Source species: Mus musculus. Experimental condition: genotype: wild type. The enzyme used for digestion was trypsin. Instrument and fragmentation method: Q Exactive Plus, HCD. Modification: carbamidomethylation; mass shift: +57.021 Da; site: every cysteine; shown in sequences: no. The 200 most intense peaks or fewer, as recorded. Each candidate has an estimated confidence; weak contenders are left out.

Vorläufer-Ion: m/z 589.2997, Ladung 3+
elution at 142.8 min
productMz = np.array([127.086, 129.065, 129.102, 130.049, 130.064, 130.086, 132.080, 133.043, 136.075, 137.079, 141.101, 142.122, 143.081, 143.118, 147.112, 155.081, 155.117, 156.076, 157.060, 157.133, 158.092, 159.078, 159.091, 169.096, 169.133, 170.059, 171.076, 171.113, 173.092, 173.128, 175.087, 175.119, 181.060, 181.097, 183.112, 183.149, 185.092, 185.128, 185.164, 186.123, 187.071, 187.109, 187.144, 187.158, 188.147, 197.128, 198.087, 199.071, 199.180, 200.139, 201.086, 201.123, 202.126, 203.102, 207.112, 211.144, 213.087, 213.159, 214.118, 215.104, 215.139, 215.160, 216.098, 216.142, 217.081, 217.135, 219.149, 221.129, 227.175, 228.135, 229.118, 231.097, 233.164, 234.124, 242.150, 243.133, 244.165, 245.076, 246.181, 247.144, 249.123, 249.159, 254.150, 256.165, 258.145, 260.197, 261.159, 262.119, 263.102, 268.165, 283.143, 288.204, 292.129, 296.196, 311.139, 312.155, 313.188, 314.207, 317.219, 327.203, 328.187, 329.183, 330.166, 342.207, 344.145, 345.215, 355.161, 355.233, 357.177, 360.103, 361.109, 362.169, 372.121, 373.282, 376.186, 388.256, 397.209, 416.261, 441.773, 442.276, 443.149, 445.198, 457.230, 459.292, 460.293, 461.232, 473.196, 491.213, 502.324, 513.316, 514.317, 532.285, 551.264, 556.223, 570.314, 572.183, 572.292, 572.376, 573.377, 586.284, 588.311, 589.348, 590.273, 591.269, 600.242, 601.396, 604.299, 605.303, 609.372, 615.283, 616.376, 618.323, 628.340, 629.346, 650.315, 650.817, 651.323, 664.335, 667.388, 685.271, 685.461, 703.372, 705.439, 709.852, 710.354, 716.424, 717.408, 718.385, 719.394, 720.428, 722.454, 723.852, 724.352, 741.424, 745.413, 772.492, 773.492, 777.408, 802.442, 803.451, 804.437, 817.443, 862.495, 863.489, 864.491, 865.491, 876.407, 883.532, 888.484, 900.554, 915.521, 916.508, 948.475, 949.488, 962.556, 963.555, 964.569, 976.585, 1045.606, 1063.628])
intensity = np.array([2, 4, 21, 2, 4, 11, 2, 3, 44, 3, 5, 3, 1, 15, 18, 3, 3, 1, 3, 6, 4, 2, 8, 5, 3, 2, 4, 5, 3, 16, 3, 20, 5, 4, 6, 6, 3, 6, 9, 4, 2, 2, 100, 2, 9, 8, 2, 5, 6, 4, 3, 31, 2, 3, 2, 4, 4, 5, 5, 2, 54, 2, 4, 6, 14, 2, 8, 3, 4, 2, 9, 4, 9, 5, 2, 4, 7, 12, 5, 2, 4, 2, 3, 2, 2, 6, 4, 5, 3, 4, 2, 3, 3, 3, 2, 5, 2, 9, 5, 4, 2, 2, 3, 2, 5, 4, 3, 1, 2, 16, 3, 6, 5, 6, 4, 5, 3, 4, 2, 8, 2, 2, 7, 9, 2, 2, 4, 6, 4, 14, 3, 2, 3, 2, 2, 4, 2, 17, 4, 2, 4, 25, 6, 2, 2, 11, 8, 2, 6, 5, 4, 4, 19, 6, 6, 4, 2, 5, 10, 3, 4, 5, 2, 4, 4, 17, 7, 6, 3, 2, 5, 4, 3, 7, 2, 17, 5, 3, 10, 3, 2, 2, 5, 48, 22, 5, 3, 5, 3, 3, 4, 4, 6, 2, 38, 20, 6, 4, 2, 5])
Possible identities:
1) DEDITEYQSILAAAVK [0.99]
PTMs: none; Molecular formula: C77H124N18O29; Theoretical neutral mass: 1764.8782 Da; Precursor mass error: -0.5 ppm; Share of listed intensity explained: 17%; Cleavages seen: 11 of 15; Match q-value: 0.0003; Organism: Mus musculus; Residues whose order the peaks leave open: D1-E2, I4-Y7
Assigned peaks: y1 = 147.112 | y2 = 246.181 | y3 = 317.219 | y4 = 388.256 | y5 = 459.292 | y6 = 572.376 | y7 = 685.461 | y8 = 772.492 | y9 = 900.554 | b2 = 245.076 | b3 = 360.103 | y1-H2O = 129.102 | y1-NH3 = 130.086 | y9-NH3 = 883.532 | y9-H2O^2+ = 441.773 | y10-H2O = 1045.606 | b5-H2O = 556.223 | b6-H2O = 685.271 | a2 = 217.081 | imm. Y = 136.075 | imm. Y 13C = 137.079 | b3 13C = 361.109 | y5 13C = 460.293 | y6 13C = 573.377 | y8 13C = 773.492